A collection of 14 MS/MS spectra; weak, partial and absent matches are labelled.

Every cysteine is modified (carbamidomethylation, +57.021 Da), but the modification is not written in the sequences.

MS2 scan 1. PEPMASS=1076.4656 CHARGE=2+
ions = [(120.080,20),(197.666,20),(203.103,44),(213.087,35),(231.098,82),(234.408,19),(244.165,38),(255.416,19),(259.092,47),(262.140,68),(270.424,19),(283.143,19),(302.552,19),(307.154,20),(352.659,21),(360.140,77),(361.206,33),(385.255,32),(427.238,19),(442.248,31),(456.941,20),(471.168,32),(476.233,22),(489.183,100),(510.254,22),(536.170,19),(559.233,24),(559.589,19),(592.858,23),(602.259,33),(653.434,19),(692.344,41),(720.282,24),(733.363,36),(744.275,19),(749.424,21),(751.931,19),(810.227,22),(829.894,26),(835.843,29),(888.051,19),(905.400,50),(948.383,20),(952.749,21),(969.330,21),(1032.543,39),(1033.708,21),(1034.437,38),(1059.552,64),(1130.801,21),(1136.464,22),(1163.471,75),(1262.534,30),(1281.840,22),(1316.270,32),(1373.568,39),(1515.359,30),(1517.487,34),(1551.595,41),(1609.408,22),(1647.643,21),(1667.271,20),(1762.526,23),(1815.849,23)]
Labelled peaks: 262.140 -> y2, 361.206 -> y3, 476.233 -> y4, 733.363 -> y6, 231.098 -> b2, 360.140 -> b3, 489.183 -> b4, 602.259 -> b5, 213.087 -> b2-H2O, 471.168 -> b4-H2O, 744.275 -> b6-H2O, 203.103 -> a2
Possible sequences: {"TEEELCQVEEGDKEDVDK": "90%"}
Mods: only the fixed ones; Precursor error: +0.2 ppm; Cleavages seen: 8 of 17; Precursor neutral mass: 2150.917 Da

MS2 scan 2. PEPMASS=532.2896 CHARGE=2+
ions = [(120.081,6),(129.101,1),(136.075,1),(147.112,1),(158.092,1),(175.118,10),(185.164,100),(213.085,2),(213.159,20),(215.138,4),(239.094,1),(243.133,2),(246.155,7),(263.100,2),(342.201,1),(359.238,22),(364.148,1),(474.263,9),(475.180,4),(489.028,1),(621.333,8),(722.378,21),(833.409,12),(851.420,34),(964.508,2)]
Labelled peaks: 175.118 -> y1, 246.155 -> y2, 359.238 -> y3, 474.263 -> y4, 621.333 -> y5, 722.378 -> y6, 851.420 -> y7, 964.508 -> y8, 213.159 -> b2, 342.201 -> b3, 158.092 -> y1-NH3, 833.409 -> y7-H2O, 185.164 -> a2, 215.138 -> internal IE-CO, 243.133 -> internal IE, 263.100 -> internal FD, 364.148 -> internal TFD, 120.081 -> immonium F
Possible sequences: {"VIETFDIAR": "99%"}
Mods: none; Precursor error: -5.9 ppm; Cleavages seen: 8 of 8; Precursor neutral mass: 1062.565 Da

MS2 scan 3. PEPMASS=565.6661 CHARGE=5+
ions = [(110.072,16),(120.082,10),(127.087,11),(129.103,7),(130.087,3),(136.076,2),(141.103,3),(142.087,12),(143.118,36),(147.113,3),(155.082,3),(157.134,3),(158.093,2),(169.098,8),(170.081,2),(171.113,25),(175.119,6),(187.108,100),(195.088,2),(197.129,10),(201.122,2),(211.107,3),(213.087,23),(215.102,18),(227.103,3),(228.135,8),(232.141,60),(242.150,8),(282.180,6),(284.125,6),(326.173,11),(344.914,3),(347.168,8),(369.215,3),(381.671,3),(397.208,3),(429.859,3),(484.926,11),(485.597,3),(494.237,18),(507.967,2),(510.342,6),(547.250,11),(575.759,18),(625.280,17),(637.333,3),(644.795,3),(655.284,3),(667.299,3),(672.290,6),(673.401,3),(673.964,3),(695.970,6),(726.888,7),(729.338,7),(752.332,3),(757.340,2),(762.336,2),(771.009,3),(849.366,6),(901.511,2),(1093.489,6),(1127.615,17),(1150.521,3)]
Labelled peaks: 175.119 -> y1, 232.141 -> y2, 347.168 -> y3, 494.237 -> y4, 625.280 -> y5, 762.336 -> y6, 381.671 -> y6²⁺, 849.366 -> y7, 1093.489 -> y9, 547.250 -> y9²⁺, 1150.521 -> y10, 575.759 -> y10²⁺, 429.859 -> y11³⁺, 729.338 -> y13²⁺, 158.093 -> y1-NH3, 242.150 -> internal IAG, 110.072 -> immonium H, 120.082 -> immonium F
Possible sequences: {"VLCVQ[Deamidated]IAGLCHDLGHGPFSHMFDGR": "65%", "VLCVQIAGLCHDLGHGPFSHMFDGR isolated at M+1": "20%"}
Precursor neutral mass: 2823.294 Da

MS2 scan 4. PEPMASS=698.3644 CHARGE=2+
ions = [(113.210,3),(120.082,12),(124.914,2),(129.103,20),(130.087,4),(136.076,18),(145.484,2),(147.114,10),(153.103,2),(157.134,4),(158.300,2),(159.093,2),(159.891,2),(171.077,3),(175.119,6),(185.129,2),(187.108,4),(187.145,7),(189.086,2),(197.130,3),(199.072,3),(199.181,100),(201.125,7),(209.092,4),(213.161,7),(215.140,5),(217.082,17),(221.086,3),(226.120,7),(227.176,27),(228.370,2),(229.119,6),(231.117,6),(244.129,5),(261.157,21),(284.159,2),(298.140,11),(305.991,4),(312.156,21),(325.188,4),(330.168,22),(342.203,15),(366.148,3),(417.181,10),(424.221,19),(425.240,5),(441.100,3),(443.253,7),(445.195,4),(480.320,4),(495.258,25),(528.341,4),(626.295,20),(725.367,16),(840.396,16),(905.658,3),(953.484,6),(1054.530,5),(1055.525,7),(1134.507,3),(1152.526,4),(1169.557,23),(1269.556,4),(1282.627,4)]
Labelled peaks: 147.114 -> y1, 261.157 -> y2, 424.221 -> y3, 495.258 -> y4, 626.295 -> y5, 725.367 -> y6, 840.396 -> y7, 953.484 -> y8, 1054.530 -> y9, 1169.557 -> y10, 227.176 -> b2, 342.203 -> b3, 443.253 -> b4, 129.103 -> y1-H2O, 130.087 -> y1-NH3, 244.129 -> y2-NH3, 1152.526 -> y10-NH3, 425.240 -> b4-H2O, 199.181 -> a2, 187.145 -> internal TL-CO, 189.086 -> internal DT-CO, 197.130 -> internal TL-H2O, 199.072 -> internal DT-H2O, 201.125 -> internal LD-CO, 215.140 -> internal TL, 217.082 -> internal DT, 229.119 -> internal LD, 231.117 -> internal VM, 312.156 -> internal LDT-H2O, 330.168 -> internal LDT, 366.148 -> internal MAY, 417.181 -> internal DVMA, 445.195 -> internal DTLD, 136.076 -> immonium Y
Possible sequences: {"ILDTLDVMAYNK": "99%"}
Mods: none; Precursor error: +1.9 ppm; Cleavages seen: 10 of 11; Precursor neutral mass: 1394.714 Da

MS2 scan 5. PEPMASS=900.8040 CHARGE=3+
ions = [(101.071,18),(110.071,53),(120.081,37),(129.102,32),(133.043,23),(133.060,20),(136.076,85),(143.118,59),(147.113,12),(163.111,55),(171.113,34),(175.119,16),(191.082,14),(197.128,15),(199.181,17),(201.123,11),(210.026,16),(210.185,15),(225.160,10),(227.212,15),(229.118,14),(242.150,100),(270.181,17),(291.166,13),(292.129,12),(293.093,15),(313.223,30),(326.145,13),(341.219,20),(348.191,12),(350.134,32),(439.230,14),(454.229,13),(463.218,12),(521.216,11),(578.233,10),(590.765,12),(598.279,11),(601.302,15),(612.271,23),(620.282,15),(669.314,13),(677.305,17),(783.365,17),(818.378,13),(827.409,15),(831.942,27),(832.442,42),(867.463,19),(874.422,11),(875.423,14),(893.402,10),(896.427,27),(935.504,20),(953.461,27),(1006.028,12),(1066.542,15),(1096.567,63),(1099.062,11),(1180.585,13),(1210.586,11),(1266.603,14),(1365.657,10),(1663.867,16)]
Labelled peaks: 147.113 -> y1, 291.166 -> y3, 454.229 -> y4, 601.302 -> y5, 1096.567 -> y10, 1663.867 -> y15, 832.442 -> y15²⁺, 1006.028 -> y18²⁺, 1099.062 -> y20²⁺, 1180.585 -> y21²⁺, 242.150 -> b3, 341.219 -> b4, 129.102 -> y1-H2O, 783.365 -> y7-H2O, 101.071 -> a2, 313.223 -> a4, 270.181 -> internal GLV, 348.191 -> internal AYL, 350.134 -> internal YDA, 463.218 -> internal DAYL, 120.081 -> immonium F, 136.076 -> immonium Y
Possible sequences: {"AGLVYDAYLAPNN[Deamidated]LKPVVAEFYGSK": "45%", "AGLVYDAYLAPN[Deamidated]NLKPVVAEFYGSK": "45%"}
Precursor neutral mass: 2699.390 Da

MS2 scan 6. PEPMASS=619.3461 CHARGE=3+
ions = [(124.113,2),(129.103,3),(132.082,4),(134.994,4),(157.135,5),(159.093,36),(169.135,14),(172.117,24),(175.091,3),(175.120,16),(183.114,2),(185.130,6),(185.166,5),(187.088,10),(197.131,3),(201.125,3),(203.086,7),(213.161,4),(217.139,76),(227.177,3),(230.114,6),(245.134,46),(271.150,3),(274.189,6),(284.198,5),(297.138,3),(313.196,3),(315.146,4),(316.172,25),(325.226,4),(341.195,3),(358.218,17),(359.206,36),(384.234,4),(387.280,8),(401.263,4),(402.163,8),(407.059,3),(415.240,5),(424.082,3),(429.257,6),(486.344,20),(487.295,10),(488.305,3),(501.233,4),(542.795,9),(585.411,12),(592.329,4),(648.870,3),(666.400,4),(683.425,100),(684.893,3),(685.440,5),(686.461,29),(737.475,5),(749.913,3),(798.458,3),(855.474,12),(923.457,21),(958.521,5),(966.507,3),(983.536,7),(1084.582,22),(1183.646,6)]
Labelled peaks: 175.120 -> y1, 359.206 -> y3, 683.425 -> y6, 798.458 -> y7, 855.474 -> y8, 983.536 -> y9, 1084.582 -> y10, 542.795 -> y10²⁺, 1183.646 -> y11, 592.329 -> y11²⁺, 648.870 -> y12²⁺, 749.913 -> y14²⁺, 245.134 -> b2, 358.218 -> b3, 341.195 -> y3-H2O, 666.400 -> y6-NH3, 966.507 -> y9-NH3, 217.139 -> a2, 157.135 -> internal AL-CO, 169.135 -> internal PV-CO, 175.091 -> internal MA-CO, 183.114 -> internal VT-H2O, 185.130 -> internal AL, 185.166 -> internal LV-CO, 197.131 -> internal PV, 201.125 -> internal VT, 203.086 -> internal MA, 213.161 -> internal LV, 227.177 -> internal LL, 230.114 -> internal TQ, 284.198 -> internal ALV, 316.172 -> internal LMA, 325.226 -> internal PVK, 402.163 -> internal TQGD, 415.240 -> internal MALV, 429.257 -> internal LLMA
Possible sequences: {"MLLMALVTQGDPVKPSR": "99%"}
Mods: none; Precursor error: +5.7 ppm; Cleavages seen: 11 of 16; Precursor neutral mass: 1855.016 Da

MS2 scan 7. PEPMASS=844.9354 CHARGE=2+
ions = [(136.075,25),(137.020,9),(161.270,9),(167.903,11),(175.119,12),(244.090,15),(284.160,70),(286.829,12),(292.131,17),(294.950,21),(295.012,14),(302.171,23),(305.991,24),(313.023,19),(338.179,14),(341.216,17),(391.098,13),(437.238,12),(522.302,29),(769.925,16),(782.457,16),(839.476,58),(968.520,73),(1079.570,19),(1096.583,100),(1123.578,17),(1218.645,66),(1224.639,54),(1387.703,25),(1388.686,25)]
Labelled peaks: 175.119 -> y1, 338.179 -> y2, 522.302 -> y4, 782.457 -> y6, 839.476 -> y7, 968.520 -> y8, 1096.583 -> y9, 1224.639 -> y10, 1387.703 -> y11, 302.171 -> b3, 284.160 -> b3-H2O, 292.131 -> internal YQ, 136.075 -> immonium Y
Possible sequences: {"STIYQQEGFLALYR": "99%"}
Mods: none; Precursor error: -0.4 ppm; Cleavages seen: 9 of 13; Precursor neutral mass: 1687.856 Da

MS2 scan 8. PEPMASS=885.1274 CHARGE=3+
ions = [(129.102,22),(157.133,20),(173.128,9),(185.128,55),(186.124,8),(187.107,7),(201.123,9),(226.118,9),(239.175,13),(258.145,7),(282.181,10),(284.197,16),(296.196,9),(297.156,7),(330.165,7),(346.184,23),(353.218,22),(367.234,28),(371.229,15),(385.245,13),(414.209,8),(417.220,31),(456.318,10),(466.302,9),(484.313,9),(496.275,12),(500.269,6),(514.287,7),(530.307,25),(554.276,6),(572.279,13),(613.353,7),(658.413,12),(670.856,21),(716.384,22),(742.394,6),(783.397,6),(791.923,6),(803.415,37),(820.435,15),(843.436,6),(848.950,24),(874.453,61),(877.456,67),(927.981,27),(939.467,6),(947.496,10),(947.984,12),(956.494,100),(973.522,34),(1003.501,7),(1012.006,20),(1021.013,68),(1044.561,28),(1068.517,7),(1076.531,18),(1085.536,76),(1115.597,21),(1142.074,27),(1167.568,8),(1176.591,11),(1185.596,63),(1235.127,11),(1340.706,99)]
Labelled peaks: 346.184 -> y4, 417.220 -> y5, 530.307 -> y6, 716.384 -> y7, 803.415 -> y8, 874.453 -> y9, 973.522 -> y10, 1044.561 -> y11, 1115.597 -> y12, 1340.706 -> y14, 670.856 -> y14²⁺, 791.923 -> y17²⁺, 820.435 -> y18²⁺, 848.950 -> y19²⁺, 877.456 -> y20²⁺, 927.981 -> y21²⁺, 956.494 -> y22²⁺, 1021.013 -> y23²⁺, 1085.536 -> y24²⁺, 1142.074 -> y25²⁺, 1235.127 -> y27²⁺, 185.128 -> b2, 284.197 -> b3, 371.229 -> b4, 484.313 -> b5, 613.353 -> b6, 742.394 -> b7, 947.496 -> y22-H2O²⁺, 947.984 -> y22-NH3²⁺, 1012.006 -> y23-H2O²⁺, 1076.531 -> y24-H2O²⁺, 1176.591 -> y26-H2O²⁺, 353.218 -> b4-H2O, 466.302 -> b5-H2O, 1167.568 -> b14-H2O, 157.133 -> a2, 456.318 -> a5, 173.128 -> internal SL-CO, 186.124 -> internal GK, 187.107 -> internal VS, 201.123 -> internal SL, 226.118 -> internal PQ, 258.145 -> internal AVS, 297.156 -> internal PQA, 330.165 -> internal SLE
Possible sequences: {"LAVSLEEGTGGGGGKPQAAVASWLAGGGR": "99%"}
Mods: none; Precursor error: -0.6 ppm; Cleavages seen: 21 of 28; Precursor neutral mass: 2652.360 Da

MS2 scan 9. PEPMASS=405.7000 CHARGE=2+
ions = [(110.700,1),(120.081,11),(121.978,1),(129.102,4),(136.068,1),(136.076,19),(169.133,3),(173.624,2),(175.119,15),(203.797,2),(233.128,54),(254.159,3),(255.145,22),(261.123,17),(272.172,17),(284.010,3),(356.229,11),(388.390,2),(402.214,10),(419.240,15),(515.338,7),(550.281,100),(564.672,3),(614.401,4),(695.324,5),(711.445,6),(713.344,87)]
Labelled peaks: 175.119 -> y1, 272.172 -> y2, 419.240 -> y3, 550.281 -> y4, 713.344 -> y5, 261.123 -> b2, 254.159 -> y2-H2O, 255.145 -> y2-NH3, 402.214 -> y3-NH3, 233.128 -> a2, 120.081 -> immonium F, 136.076 -> immonium Y
Possible sequences: {"PYMFPR": "90%"}
Mods: none; Precursor error: -4.9 ppm; Cleavages seen: 5 of 5; Precursor neutral mass: 809.385 Da

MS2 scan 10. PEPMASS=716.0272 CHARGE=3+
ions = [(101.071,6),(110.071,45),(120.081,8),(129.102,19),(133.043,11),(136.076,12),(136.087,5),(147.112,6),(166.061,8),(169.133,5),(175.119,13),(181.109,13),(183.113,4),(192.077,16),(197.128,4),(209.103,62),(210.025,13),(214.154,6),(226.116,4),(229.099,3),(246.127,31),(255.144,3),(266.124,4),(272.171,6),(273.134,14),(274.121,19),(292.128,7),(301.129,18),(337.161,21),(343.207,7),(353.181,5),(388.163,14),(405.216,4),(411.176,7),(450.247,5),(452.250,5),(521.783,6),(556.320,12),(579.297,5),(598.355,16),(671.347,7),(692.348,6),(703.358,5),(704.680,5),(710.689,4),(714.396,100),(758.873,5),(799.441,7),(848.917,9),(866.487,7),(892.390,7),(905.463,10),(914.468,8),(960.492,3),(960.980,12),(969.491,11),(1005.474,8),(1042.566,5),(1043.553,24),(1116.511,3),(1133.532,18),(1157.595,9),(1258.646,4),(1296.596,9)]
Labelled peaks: 175.119 -> y1, 272.171 -> y2, 343.207 -> y3, 556.320 -> y5, 671.347 -> y6, 799.441 -> y7, 914.468 -> y8, 1042.566 -> y9, 521.783 -> y9²⁺, 1157.595 -> y10, 579.297 -> y10²⁺, 1258.646 -> y11, 703.358 -> y12²⁺, 848.917 -> y14²⁺, 905.463 -> y15²⁺, 969.491 -> y16²⁺, 692.348 -> y17³⁺, 209.103 -> b2, 337.161 -> b3, 450.247 -> b4, 255.144 -> y2-NH3, 758.873 -> y13-NH3²⁺, 960.492 -> y16-H2O²⁺, 960.980 -> y16-NH3²⁺, 181.109 -> a2, 266.124 -> internal HQ, 292.128 -> internal YQ, 405.216 -> internal QIY, 101.071 -> immonium Q, 110.071 -> immonium H, 120.081 -> immonium F, 136.076 -> immonium Y
Possible sequences: {"AHQIYQFTDKDKDNVAPR": "99%"}
Mods: none; Precursor error: -0.3 ppm; Cleavages seen: 15 of 17; Precursor neutral mass: 2145.060 Da

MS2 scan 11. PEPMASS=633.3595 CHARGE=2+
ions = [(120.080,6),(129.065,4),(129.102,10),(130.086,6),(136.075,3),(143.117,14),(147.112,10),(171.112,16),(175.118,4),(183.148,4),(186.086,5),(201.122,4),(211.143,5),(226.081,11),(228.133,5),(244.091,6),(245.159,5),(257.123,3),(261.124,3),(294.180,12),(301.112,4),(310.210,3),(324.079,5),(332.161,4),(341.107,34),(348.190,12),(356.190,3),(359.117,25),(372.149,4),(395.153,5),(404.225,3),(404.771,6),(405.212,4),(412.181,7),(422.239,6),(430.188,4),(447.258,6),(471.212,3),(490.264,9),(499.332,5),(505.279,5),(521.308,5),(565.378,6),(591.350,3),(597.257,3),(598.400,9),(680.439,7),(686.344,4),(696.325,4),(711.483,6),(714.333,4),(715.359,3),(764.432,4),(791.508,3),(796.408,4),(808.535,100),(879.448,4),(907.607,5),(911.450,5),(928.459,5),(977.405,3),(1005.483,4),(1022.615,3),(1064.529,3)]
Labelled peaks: 147.112 -> y1, 499.332 -> y4, 598.400 -> y5, 711.483 -> y6, 808.535 -> y7, 404.771 -> y7²⁺, 907.607 -> y8, 244.091 -> b2, 359.117 -> b3, 129.102 -> y1-H2O, 130.086 -> y1-NH3, 791.508 -> y7-NH3, 226.081 -> b2-H2O, 341.107 -> b3-H2O, 183.148 -> internal PL-CO, 211.143 -> internal PL, 310.210 -> internal VPL, 565.378 -> internal PLVVR
Possible sequences: {"ENDVPLVVRPK": "99%"}
Mods: none; Precursor error: -7.5 ppm; Cleavages seen: 7 of 10; Precursor neutral mass: 1264.704 Da

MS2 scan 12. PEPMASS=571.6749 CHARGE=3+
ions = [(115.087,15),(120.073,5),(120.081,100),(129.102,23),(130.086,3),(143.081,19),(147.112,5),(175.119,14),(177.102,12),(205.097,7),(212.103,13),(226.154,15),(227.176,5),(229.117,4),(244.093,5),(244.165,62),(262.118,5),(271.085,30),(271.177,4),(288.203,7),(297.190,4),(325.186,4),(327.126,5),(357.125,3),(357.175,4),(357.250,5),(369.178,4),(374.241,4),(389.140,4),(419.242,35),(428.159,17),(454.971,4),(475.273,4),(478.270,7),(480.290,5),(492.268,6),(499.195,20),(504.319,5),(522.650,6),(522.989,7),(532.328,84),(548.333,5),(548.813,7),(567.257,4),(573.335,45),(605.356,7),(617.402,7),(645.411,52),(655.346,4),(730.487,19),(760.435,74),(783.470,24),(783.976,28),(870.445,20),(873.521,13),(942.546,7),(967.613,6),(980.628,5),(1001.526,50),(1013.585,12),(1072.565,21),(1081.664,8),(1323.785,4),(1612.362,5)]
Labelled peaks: 147.112 -> y1, 244.165 -> y2, 357.250 -> y3, 504.319 -> y4, 617.402 -> y5, 730.487 -> y6, 980.628 -> y8, 1081.664 -> y9, 783.470 -> y14²⁺, 522.650 -> y14³⁺, 205.097 -> b2, 262.118 -> b3, 870.445 -> b8, 492.268 -> b9²⁺, 548.813 -> b10²⁺, 605.356 -> b11²⁺, 129.102 -> y1-H2O, 130.086 -> y1-NH3, 226.154 -> y2-H2O, 177.102 -> a2, 244.093 -> internal GGE, 357.175 -> internal GGEI, 374.241 -> internal LLF, 480.290 -> internal IKTH, 120.081 -> immonium F, 522.989 -> y14³⁺ isotope, 783.976 -> y14²⁺ isotope
Possible sequences: {"FGGEIKTHILLFLPK": "99%"}
Mods: none; Precursor error: +0.2 ppm; Cleavages seen: 12 of 14; Precursor neutral mass: 1712.003 Da

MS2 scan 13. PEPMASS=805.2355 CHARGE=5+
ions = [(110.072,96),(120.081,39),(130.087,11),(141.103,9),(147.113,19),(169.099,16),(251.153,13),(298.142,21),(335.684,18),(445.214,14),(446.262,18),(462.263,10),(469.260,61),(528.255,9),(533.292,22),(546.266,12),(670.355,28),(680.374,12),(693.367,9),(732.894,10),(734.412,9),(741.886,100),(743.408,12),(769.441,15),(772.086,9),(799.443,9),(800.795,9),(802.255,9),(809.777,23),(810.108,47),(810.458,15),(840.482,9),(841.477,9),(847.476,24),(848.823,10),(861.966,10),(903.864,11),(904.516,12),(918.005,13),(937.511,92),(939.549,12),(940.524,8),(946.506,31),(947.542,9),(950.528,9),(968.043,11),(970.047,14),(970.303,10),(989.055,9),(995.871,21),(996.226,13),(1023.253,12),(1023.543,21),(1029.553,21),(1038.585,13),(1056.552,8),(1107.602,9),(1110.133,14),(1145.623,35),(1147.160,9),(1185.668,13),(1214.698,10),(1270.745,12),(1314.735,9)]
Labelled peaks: 147.113 -> y1, 462.263 -> y4, 533.292 -> y5, 670.355 -> y6, 335.684 -> y6²⁺, 937.511 -> y9, 469.260 -> y9²⁺, 693.367 -> y13²⁺, 741.886 -> y14²⁺, 918.005 -> b15²⁺, 1110.133 -> b19²⁺, 1145.623 -> b20²⁺, 809.777 -> b21³⁺, 847.476 -> b22³⁺, 946.506 -> b25³⁺, 130.087 -> y1-NH3, 141.103 -> internal PA-CO, 169.099 -> internal PA, 251.153 -> internal HL, 298.142 -> internal PAE, 110.072 -> immonium H, 120.081 -> immonium F, 810.108 -> b21³⁺ isotope
Possible sequences: {"[Acetyl]-RVDPVNFKLLSHCLLVTLAAHLPAEFTPAVHASLDK": "90%"}
Mods: acetylation on the N-terminus; Precursor error: -5.0 ppm; Cleavages seen: 12 of 35; Precursor neutral mass: 4021.141 Da

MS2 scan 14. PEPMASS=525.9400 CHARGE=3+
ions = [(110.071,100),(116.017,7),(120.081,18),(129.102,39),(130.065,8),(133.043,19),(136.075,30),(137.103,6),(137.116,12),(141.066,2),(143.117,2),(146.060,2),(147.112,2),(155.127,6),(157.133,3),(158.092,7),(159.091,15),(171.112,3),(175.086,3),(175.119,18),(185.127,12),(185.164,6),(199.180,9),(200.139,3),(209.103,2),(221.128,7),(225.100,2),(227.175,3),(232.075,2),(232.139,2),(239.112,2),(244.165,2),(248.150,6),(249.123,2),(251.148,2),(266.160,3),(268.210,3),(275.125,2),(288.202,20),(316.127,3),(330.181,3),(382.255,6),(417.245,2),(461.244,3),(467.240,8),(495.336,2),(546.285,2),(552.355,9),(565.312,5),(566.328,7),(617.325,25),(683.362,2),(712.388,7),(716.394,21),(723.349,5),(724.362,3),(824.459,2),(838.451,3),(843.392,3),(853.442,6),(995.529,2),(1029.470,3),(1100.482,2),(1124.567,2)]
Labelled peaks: 175.119 -> y1, 288.202 -> y2, 417.245 -> y3, 546.285 -> y4, 617.325 -> y5, 716.394 -> y6, 853.442 -> y7, 995.529 -> y9, 1124.567 -> y10, 266.160 -> b2, 723.349 -> b6, 158.092 -> y1-NH3, 248.150 -> b2-H2O, 843.392 -> b7-NH3, 143.117 -> internal VA-CO, 171.112 -> internal VA, 209.103 -> internal AH, 316.127 -> internal WE, 110.071 -> immonium H, 159.091 -> immonium W
Possible sequences: {"HKWEAAHVAEQ[Deamidated]LR": "95%"}
Mods: deamidation on Q11; Precursor error: +1.8 ppm; Cleavages seen: 10 of 12; Precursor neutral mass: 1574.798 Da

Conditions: Sample species: Homo sapiens. Which fragmentation method? HCD.